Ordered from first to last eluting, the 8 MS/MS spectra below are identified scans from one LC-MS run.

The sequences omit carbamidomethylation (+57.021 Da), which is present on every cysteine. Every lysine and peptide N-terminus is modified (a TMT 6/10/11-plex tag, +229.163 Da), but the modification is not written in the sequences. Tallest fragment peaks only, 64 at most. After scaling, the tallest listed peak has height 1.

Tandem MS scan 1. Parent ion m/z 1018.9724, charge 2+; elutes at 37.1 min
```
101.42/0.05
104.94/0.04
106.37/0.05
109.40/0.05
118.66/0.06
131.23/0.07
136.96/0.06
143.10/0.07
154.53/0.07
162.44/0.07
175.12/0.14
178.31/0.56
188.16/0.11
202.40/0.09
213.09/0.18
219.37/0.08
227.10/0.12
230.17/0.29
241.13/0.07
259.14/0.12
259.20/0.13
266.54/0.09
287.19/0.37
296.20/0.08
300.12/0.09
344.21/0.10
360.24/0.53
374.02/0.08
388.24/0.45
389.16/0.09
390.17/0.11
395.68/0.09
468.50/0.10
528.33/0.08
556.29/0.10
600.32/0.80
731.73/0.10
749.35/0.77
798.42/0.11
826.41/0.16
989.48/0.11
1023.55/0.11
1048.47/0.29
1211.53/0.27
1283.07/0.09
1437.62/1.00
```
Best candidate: GTPDPEYPSDSNQSGTR
Chance of being right: 90%
Modified residues: only the fixed ones | Chemical formula: C81[13C]4H130N23[15N]O34 | Protein: Alkaline phosphatase (Alpi, F8VPQ6) | Location: 231-247 | Order not shown by the fragments: P3-D4, P5-E6, P8-D10, S11-T16
Fragment assignments: y1 at 175.12; int PD at 213.09; int PE at 227.10; cleaved tag at 230.17; y2-NH3 at 259.14; a1 at 259.20; b1 at 287.19; int PSD at 300.12; a2 at 360.24; b2 at 388.24; int PEY at 390.17; b4 at 600.32; y7 at 749.35; a6 at 798.42; b6 at 826.41; b7 at 989.48; y10 at 1048.47; y11 at 1211.53; y13 at 1437.62

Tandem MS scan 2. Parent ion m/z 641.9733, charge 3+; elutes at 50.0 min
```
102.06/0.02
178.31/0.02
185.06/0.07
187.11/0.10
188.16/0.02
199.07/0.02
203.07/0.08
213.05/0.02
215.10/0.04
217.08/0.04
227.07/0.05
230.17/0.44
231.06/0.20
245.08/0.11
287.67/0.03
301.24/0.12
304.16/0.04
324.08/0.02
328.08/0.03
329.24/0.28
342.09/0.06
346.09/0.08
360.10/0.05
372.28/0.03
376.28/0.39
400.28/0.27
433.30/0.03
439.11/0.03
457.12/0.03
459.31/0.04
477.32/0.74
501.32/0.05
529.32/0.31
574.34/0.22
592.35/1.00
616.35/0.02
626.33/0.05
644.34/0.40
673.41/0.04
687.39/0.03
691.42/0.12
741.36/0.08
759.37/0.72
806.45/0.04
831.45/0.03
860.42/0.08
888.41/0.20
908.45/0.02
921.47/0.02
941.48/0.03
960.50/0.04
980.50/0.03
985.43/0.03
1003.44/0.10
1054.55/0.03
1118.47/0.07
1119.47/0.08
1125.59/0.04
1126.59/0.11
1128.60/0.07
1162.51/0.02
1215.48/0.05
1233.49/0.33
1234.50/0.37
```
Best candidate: VAEDDEDDDVDTK
Chance of being right: 99%
Modified residues: only the fixed ones | Chemical formula: C73[13C]8H128N16[15N]2O35 | Order not shown by the fragments: none
Fragment assignments: Imm-E at 102.06; int DV-CO at 187.11; int DT-H2O at 199.07; int DD-CO at 203.07; int DV at 215.10; int DT at 217.08; int ED-H2O at 227.07; cleaved tag at 230.17; int DD at 231.06; int ED at 245.08; y3-H2O^2+ at 287.67; a1 at 301.24; b1 at 329.24; int EDD-H2O at 342.09; int DDD at 346.09; int EDD at 360.10; a2 at 372.28; y1 at 376.28; b2 at 400.28; y2-H2O at 459.31; y2 at 477.32; a3 at 501.32; b3 at 529.32; y3-H2O at 574.34; y3 at 592.35; a4 at 616.35; b4-H2O at 626.33; b4 at 644.34; y4-H2O at 673.41; y4 at 691.42; b5-H2O at 741.36; b5 at 759.37; y5 at 806.45; a6 at 860.42; b6 at 888.41; y6 at 921.47; b7-H2O at 985.43; b7 at 1003.44; b8 at 1118.47; b8 M+1 at 1119.47; b9-H2O at 1215.48; b9 at 1233.49; b9 M+1 at 1234.50

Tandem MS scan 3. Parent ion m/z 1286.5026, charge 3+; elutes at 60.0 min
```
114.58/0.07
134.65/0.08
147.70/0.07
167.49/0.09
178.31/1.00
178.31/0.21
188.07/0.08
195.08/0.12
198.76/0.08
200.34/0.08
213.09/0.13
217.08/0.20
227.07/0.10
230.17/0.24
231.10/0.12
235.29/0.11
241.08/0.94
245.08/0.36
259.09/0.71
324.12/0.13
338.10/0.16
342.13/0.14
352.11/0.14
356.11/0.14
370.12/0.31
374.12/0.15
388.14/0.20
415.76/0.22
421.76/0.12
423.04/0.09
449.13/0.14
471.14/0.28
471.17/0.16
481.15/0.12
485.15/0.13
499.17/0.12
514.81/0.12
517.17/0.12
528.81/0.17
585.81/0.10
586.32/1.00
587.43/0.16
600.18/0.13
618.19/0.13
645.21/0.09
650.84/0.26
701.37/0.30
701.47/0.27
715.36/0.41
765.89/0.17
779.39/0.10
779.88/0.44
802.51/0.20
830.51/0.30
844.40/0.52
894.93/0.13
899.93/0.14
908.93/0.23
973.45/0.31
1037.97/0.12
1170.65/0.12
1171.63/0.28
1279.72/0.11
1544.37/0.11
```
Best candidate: KNEPEDEEEEEEEEEEEDDEEEEEDEE
Chance of being right: 90%
Modified residues: only the fixed ones | Chemical formula: C147[13C]8H227N31[15N]2O81 | Protein: High mobility group protein B2 (Hmgb2, P30681) | Location: 184-210 | Order not shown by the fragments: P4-E5, E14-E27
Fragment assignments: int ED-CO at 217.08; int ED-H2O at 227.07; cleaved tag at 230.17; int ED at 245.08; y2-H2O at 259.09; int PED-H2O at 324.12; int PED at 342.13; int EEE-H2O at 370.12; y3-H2O at 374.12; int EEE at 388.14; b3^2+ at 415.76; int EPED at 471.17; int EEEE at 517.17; b5^2+ at 528.81; b6^2+ at 586.32; b1 at 587.43; b7^2+ at 650.84; b2 at 701.47; b8^2+ at 715.36; b9^2+ at 779.88; a3 at 802.51; b3 at 830.51; b10^2+ at 844.40; b11-H2O^2+ at 899.93; b11^2+ at 908.93; b12^2+ at 973.45; b13^2+ at 1037.97; b6 at 1171.63

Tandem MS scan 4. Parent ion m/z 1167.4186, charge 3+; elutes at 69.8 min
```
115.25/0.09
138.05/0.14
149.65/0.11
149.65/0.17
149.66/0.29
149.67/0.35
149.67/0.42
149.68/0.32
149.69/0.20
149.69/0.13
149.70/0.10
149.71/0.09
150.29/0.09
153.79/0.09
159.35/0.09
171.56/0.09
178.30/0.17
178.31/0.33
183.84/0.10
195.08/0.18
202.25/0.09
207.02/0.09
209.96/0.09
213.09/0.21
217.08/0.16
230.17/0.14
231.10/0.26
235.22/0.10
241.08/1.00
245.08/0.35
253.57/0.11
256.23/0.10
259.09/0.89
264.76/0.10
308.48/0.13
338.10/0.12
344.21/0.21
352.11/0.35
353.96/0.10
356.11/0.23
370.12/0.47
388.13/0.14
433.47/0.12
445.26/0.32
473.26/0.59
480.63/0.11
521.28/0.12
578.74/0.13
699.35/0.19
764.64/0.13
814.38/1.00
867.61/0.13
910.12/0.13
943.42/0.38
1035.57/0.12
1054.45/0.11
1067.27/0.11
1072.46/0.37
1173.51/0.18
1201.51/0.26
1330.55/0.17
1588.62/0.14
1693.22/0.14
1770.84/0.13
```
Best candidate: NEPEDEEEEEEEEEEEDDEEEEEDEE
Chance of being right: 90%
Modified residues: only the fixed ones | Chemical formula: C133[13C]4H195N28[15N]O78 | Protein: High mobility group protein B2 (Hmgb2, P30681) | Location: 185-210 | Order not shown by the fragments: P3-E4, E12-E26
Fragment assignments: cleaved tag at 230.17; y2-H2O at 259.09; b1 at 344.21; int EEE-H2O at 370.12; int EEE at 388.13; a2 at 445.26; b2 at 473.26; b4 at 699.35; b5 at 814.38; b6 at 943.42; b7-H2O at 1054.45; b7 at 1072.46; a8 at 1173.51; b8 at 1201.51; b9 at 1330.55; b11 at 1588.62

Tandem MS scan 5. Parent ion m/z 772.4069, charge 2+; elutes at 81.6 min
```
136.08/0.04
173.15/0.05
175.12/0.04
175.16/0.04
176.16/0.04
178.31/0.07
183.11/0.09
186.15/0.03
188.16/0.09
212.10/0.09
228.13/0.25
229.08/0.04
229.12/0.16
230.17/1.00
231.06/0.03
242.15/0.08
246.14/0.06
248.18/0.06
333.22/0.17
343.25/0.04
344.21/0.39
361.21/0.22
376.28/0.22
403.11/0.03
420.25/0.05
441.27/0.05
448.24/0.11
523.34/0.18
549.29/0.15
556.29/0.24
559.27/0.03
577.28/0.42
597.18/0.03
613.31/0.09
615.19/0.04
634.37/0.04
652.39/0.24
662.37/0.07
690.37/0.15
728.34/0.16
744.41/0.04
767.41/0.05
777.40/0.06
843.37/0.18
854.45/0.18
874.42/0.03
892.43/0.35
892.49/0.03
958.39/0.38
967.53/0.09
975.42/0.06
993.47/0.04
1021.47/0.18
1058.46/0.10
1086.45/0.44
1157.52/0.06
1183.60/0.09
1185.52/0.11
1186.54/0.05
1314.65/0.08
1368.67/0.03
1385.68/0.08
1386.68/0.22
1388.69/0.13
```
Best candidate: ALSEM[+15.9949]DEFK
Chance of being right: 95%
Modified residues: oxidation on M5 | Chemical formula: C62[13C]8H112N12[15N]2O22S | Protein: Dynein axonemal heavy chain 17 (Dnah17, Q69Z23) | Location: 3763-3771 | Order not shown by the fragments: A1-M5
Fragment assignments: cleaved tag at 230.17; y1 at 376.28; y2 at 523.34; y3-H2O at 634.37; y3 at 652.39; y4 at 767.41; b5 at 777.40; b6-H2O at 874.42; b6 at 892.43; a7 at 993.47; b7 at 1021.47

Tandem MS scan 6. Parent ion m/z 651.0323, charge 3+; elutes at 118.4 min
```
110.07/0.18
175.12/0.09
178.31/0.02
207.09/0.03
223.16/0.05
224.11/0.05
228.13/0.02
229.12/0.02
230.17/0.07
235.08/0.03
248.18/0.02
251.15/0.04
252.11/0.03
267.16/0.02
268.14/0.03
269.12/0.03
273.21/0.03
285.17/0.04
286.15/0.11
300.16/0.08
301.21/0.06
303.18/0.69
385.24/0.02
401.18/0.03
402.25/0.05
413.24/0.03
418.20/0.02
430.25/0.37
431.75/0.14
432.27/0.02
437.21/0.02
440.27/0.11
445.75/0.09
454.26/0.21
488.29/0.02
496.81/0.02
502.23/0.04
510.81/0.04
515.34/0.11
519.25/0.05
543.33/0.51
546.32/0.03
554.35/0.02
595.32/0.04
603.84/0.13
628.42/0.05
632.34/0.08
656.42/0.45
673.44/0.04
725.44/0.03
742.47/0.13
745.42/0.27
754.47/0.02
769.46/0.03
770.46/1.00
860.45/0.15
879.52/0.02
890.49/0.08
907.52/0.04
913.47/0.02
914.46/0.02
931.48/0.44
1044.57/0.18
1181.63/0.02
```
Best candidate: AEIINHLADLLTDQR
Chance of being right: 99%
Modified residues: only the fixed ones | Chemical formula: C82[13C]4H144N23[15N]O27 | Protein: Delta-1-pyrroline-5-carboxylate synthase (Aldh18a1, Q9Z110) | Location: 386-400 | Order not shown by the fragments: none
Fragment assignments: Imm-H at 110.07; y1 at 175.12; int HL-CO at 223.16; int NH-CO at 224.11; int IN at 228.13; int DL at 229.12; cleaved tag at 230.17; int HL at 251.15; int NH at 252.11; a1 at 273.21; y2-H2O at 285.17; y2-NH3 at 286.15; int LAD at 300.16; b1 at 301.21; y2 at 303.18; y3-NH3 at 401.18; a2 at 402.25; int LADL at 413.24; y3 at 418.20; b2 at 430.25; int HLAD at 437.21; b6-NH3^2+ at 445.75; b6^2+ at 454.26; y4-NH3 at 502.23; b7^2+ at 510.81; a3 at 515.34; y4 at 519.25; b3 at 543.33; b8^2+ at 546.32; b9-NH3^2+ at 595.32; b9^2+ at 603.84; a4 at 628.42; y5 at 632.34; b4 at 656.42; a5 at 742.47; y6 at 745.42; b5 at 770.46; y7 at 860.45; a6 at 879.52; b6-NH3 at 890.49; b6 at 907.52; y8-H2O at 913.47; y8-NH3 at 914.46; y8 at 931.48; y9 at 1044.57; y10 at 1181.63

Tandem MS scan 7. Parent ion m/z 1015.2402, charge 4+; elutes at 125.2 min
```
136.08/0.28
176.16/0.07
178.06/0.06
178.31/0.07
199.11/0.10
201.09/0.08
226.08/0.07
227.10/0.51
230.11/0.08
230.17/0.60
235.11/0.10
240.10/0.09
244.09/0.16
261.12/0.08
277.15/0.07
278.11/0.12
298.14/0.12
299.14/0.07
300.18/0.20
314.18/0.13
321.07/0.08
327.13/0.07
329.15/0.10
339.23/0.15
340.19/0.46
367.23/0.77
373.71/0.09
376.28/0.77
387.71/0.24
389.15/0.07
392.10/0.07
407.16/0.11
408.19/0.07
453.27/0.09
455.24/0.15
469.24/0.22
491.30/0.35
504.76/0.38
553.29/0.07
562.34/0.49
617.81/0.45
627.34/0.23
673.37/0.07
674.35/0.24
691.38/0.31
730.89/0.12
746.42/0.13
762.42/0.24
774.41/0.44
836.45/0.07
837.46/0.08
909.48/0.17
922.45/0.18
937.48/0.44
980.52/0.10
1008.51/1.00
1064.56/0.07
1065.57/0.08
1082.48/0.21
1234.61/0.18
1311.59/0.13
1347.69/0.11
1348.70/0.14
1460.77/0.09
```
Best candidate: HPYFYAPELLYYAEQYNEILTQCCAEADK
Chance of being right: 99%
Modified residues: only the fixed ones | Chemical formula: C180[13C]8H271N39[15N]2O55S2 | Protein: Albumin (Alb, P07724) | Location: 170-198 | Order not shown by the fragments: P2-Y3, Y11-L20, T21-Q22
Fragment assignments: Imm-Y at 136.08; int PE-CO at 199.11; int AE at 201.09; int NE-H2O at 226.08; int PE at 227.10; int TQ at 230.11; cleaved tag at 230.17; int YA at 235.11; int NE at 244.09; int PY at 261.12; int LY at 277.15; int YN at 278.11; int APE at 298.14; int YY-CO at 299.14; b3^2+ at 314.18; int CC at 321.07; int YY at 327.13; int AEQ at 329.15; a1 at 339.23; int PEL at 340.19; b1 at 367.23; y1 at 376.28; b4^2+ at 387.71; int YNE-H2O at 389.15; int CCA at 392.10; int YNE at 407.16; int PYF at 408.19; int PELL at 453.27; b5^2+ at 469.24; y2 at 491.30; b6^2+ at 504.76; b7^2+ at 553.29; y3 at 562.34; b8^2+ at 617.81; b3 at 627.34; y4-H2O at 673.37; b9^2+ at 674.35; y4 at 691.38; b10^2+ at 730.89; a4 at 746.42; y5 at 762.42; b4 at 774.41; a5 at 909.48; y6 at 922.45; b5 at 937.48; a6 at 980.52; b6 at 1008.51; y7 at 1082.48; b8 at 1234.61; y9 at 1311.59; b9 at 1347.69; b9 M+1 at 1348.70; b10 at 1460.77

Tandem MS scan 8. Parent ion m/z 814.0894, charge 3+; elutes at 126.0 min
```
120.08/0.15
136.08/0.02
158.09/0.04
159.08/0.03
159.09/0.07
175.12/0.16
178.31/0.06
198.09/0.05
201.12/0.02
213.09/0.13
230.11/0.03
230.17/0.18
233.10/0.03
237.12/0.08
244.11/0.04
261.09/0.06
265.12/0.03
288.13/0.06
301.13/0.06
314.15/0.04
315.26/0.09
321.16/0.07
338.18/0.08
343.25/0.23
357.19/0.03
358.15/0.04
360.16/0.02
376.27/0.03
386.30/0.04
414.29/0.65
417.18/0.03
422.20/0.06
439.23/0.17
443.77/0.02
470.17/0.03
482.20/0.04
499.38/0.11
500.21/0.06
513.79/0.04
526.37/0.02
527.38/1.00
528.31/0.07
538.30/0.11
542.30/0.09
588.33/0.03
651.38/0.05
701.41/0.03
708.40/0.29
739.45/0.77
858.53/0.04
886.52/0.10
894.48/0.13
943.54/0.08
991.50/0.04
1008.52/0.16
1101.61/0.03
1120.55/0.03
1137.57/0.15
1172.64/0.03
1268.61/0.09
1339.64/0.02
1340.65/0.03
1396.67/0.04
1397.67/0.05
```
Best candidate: IAIPDFGTGAMENWGLVTYR
Chance of being right: 99%
Modified residues: only the fixed ones | Chemical formula: C109[13C]4H171N26[15N]O31S | Protein: Glutamyl aminopeptidase (Enpep, P16406) | Location: 341-360 | Order not shown by the fragments: P4-D5
Fragment assignments: Imm-F at 120.08; Imm-Y at 136.08; y1-NH3 at 158.09; int GT at 159.08; Imm-W at 159.09; y1 at 175.12; int VT at 201.12; int PD at 213.09; int TGA at 230.11; cleaved tag at 230.17; int ME-CO at 233.10; int TY-CO at 237.12; int WG at 244.11; int ME at 261.09; int TY at 265.12; int NW at 301.13; a1 at 315.26; y2-NH3 at 321.16; y2 at 338.18; b1 at 343.25; int WGL at 357.19; int NWG at 358.15; int PDF at 360.16; a2 at 386.30; b2 at 414.29; int PDFG at 417.18; y3-NH3 at 422.20; y3 at 439.23; a3 at 499.38; b3 at 527.38; y4 at 538.30; y5 at 651.38; y6 at 708.40; b5 at 739.45; a6 at 858.53; b6 at 886.52; y7 at 894.48; b7 at 943.54; y8-NH3 at 991.50; y8 at 1008.52; b9 at 1101.61; y9-NH3 at 1120.55; y9 at 1137.57; b10 at 1172.64; y10 at 1268.61; y11 at 1339.64; y11 M+1 at 1340.65; y12 at 1396.67; y12 M+1 at 1397.67

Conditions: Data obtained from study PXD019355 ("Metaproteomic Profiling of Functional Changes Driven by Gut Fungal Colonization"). The sample analysed here came from Mus musculus. Sample details: material: jejunal tissue. The proteins underwent trypsin digestion. Acquired on Orbitrap Fusion Lumos with HCD.